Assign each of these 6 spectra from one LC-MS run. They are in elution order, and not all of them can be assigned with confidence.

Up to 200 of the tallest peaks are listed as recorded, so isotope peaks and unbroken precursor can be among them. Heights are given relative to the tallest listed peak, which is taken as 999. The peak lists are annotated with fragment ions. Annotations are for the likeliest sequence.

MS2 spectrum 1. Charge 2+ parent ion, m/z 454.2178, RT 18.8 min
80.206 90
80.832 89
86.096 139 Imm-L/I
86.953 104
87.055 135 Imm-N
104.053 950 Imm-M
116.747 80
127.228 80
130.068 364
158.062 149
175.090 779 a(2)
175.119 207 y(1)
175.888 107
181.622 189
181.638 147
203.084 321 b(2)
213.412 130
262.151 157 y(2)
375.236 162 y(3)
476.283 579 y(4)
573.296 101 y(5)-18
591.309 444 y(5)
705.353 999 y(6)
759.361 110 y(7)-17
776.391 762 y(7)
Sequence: MANDTLSR (0.99)

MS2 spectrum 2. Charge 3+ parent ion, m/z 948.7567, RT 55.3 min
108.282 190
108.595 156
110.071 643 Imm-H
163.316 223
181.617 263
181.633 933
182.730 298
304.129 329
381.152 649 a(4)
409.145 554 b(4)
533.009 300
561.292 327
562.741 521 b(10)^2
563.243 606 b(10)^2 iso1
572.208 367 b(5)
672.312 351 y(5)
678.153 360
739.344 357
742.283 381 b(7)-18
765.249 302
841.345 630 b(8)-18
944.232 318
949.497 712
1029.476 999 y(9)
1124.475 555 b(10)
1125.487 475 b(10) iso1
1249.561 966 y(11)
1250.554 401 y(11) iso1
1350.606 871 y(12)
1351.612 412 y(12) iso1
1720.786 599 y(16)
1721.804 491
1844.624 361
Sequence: SN(-nh3)SHYTSVHQPSSVTGYGTAQGYYNR (0.35) or another sequence or form (0.65)

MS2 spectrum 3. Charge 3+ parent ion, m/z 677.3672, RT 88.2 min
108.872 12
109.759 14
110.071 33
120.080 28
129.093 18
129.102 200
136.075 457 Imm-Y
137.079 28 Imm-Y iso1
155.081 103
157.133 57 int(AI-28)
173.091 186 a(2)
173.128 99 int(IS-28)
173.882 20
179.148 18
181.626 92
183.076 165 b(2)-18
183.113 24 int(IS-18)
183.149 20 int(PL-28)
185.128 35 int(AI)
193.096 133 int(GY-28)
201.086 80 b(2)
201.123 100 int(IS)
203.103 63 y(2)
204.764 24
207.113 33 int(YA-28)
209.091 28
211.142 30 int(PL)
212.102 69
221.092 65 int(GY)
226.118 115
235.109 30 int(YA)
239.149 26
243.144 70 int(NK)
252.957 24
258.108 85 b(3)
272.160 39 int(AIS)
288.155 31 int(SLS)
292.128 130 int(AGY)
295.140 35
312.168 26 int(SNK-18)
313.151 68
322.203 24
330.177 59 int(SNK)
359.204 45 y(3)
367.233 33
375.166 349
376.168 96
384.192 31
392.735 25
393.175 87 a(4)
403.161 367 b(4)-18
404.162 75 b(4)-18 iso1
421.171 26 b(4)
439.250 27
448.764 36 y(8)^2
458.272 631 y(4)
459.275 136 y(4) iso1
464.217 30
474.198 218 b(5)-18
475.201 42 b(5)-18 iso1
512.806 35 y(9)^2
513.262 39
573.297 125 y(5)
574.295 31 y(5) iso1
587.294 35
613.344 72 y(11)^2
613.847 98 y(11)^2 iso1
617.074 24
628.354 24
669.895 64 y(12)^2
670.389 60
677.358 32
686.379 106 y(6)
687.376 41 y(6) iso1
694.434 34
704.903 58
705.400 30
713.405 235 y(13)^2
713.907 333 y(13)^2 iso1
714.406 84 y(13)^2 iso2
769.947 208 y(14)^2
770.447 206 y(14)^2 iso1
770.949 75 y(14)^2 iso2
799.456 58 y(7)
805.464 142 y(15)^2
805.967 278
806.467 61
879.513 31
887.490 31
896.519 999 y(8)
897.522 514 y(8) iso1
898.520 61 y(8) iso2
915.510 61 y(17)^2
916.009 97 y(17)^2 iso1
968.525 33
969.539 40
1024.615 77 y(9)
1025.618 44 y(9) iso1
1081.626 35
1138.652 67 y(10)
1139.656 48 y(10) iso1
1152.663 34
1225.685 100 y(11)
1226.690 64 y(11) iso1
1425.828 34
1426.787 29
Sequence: EAGYAISLSNKPLLDVRPS (0.99)

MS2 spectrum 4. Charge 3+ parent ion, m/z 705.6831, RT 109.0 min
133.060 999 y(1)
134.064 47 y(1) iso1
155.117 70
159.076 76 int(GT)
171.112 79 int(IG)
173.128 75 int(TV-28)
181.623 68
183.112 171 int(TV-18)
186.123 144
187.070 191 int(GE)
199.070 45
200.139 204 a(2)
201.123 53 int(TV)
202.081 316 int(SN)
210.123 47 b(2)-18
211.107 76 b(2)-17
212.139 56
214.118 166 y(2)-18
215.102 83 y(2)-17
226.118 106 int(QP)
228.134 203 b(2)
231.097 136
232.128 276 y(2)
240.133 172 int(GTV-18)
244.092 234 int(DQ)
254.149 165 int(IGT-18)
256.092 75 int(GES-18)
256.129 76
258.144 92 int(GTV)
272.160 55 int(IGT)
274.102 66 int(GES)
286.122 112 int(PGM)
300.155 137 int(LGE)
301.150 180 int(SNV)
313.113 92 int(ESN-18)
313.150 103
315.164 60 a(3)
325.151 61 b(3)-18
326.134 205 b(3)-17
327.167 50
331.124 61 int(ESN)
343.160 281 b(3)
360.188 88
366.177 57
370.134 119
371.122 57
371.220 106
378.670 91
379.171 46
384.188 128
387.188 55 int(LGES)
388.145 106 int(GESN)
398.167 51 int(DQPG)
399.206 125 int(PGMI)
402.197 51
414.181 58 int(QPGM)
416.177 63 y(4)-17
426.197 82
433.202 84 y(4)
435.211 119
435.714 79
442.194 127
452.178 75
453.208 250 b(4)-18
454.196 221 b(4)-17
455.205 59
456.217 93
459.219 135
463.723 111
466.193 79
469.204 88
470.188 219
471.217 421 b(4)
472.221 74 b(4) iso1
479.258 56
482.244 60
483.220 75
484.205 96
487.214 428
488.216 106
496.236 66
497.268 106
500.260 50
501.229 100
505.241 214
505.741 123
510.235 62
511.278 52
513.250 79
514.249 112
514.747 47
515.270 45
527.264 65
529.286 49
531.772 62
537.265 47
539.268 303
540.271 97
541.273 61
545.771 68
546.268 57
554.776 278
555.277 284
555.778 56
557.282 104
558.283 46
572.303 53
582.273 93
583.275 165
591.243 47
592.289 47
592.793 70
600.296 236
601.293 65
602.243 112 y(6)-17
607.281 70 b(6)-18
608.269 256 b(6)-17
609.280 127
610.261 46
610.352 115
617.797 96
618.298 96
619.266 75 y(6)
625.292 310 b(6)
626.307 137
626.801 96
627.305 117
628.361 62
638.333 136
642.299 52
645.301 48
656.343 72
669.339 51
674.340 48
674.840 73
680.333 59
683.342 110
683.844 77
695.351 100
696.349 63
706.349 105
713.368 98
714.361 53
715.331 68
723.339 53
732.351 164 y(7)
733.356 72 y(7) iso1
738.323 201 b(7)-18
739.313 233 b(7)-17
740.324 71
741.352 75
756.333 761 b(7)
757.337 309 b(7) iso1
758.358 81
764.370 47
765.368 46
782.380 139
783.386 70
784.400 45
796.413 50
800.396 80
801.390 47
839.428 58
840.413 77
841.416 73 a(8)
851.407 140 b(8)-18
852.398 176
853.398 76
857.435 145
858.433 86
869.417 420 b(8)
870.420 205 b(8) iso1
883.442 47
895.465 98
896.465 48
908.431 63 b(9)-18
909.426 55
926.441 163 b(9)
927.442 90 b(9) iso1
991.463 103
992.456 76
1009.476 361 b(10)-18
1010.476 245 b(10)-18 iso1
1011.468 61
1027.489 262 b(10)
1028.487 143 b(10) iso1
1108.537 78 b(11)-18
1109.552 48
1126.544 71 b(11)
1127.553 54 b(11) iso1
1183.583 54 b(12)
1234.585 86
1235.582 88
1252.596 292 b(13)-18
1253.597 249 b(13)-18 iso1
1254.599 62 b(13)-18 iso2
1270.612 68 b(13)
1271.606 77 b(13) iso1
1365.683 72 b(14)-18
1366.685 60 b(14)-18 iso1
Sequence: QVDQPGMIGTVGSILGESNVN (0.99)

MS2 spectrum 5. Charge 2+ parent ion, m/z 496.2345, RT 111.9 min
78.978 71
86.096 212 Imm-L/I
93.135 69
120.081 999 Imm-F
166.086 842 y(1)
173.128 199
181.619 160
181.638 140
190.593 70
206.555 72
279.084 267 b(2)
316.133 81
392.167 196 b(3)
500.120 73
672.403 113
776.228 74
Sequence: M(ox)MLTFSVF (0.25) or MM(ox)LTFSVF (0.25) or another sequence or form (0.50)
Positional isomers that this scan does not fully resolve.

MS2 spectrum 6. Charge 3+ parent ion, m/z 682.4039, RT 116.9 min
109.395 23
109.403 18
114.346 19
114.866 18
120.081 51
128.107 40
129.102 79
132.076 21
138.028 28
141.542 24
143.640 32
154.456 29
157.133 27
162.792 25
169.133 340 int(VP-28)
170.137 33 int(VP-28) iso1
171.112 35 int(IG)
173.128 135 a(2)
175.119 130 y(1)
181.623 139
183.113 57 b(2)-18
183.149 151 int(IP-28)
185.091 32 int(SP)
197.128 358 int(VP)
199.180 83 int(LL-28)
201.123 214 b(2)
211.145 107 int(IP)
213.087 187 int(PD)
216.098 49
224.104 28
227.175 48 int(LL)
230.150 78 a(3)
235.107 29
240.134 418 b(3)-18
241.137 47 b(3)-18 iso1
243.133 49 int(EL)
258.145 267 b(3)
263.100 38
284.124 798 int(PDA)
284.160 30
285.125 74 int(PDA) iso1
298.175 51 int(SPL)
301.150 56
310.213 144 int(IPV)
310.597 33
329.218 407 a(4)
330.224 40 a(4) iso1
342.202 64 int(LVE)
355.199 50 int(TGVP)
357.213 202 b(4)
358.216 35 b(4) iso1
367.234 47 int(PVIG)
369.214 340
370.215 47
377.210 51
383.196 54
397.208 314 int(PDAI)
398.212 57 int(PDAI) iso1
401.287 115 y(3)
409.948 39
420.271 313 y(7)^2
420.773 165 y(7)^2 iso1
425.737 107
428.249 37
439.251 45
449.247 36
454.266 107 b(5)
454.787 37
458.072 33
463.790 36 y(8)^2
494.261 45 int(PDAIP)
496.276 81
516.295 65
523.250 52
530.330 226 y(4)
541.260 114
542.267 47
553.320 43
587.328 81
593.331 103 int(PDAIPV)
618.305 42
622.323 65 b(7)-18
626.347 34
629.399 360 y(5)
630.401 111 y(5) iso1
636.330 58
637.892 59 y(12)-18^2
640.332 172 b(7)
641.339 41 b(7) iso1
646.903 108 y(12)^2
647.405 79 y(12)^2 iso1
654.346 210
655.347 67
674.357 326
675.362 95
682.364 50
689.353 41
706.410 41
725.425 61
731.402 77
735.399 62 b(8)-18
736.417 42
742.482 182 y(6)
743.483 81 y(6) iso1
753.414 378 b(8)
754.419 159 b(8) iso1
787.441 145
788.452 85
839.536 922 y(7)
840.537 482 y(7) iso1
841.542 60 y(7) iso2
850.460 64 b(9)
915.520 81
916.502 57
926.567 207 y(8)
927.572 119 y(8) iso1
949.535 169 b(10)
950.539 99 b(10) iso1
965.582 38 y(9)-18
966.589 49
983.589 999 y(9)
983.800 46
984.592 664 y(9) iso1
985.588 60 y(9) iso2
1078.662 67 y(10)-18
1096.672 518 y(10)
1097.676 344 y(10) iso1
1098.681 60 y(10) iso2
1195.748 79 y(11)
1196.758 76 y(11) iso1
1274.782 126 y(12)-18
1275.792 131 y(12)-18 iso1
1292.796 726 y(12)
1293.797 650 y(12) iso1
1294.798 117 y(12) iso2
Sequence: VTGVPDAIPVIGSPLVELLR (0.99)

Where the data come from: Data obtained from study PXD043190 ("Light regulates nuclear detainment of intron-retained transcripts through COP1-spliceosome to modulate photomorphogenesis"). Origin (species): Arabidopsis thaliana. Recorded for this sample: genotype: DCS3 overexpression (HA tag); treatment: immunoprecipitation bait DCS3 (HA tag). Digestion was done with trypsin. Which instrument and fragmentation? Orbitrap Fusion and HCD.